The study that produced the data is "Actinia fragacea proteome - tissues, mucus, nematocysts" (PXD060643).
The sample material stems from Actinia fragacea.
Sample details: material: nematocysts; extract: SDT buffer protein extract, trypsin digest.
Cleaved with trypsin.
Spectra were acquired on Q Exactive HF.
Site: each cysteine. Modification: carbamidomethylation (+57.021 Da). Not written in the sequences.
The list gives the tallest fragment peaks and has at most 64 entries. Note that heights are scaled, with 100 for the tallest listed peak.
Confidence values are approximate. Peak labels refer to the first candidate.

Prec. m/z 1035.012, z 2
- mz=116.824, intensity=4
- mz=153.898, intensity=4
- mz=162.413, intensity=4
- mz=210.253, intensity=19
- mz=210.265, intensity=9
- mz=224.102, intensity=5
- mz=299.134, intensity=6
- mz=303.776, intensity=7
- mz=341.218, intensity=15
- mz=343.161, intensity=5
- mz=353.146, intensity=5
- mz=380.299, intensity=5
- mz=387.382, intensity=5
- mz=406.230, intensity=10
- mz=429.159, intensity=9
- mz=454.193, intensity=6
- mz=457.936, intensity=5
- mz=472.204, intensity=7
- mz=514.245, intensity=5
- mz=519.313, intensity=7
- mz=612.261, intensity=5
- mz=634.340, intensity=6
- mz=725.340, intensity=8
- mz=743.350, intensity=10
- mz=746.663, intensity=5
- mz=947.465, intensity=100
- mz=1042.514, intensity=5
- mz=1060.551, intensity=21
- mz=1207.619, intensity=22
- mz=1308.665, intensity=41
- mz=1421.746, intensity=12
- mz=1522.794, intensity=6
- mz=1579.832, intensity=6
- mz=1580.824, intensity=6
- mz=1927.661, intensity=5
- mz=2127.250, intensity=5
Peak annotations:
406.230	y4
429.159	internal PSED
472.204	b5-18
519.313	y5
634.340	y6
743.350	b8-18
947.465	y9
1060.551	y10
1207.619	y11
1308.665	y12
1421.746	y13
1522.794	y14
1579.832	y15
1580.824	y15 13C
Top hit: GTTETGTLTFIPSEDITSAK
Posterior probability: 90%
Also possible: none
Elemental formula: C89H145N21O35
Share of listed intensity explained: 65%
Backbone bonds with an ion: 10 of 19
Protein: NPC intracellular cholesterol transporter 2-like (LOC116305190, A0A6P8IYL3)
Precursor neutral mass: 2068.009 Da
Order not fixed by the main ion series: G1-T5, P12-E14, T17-K20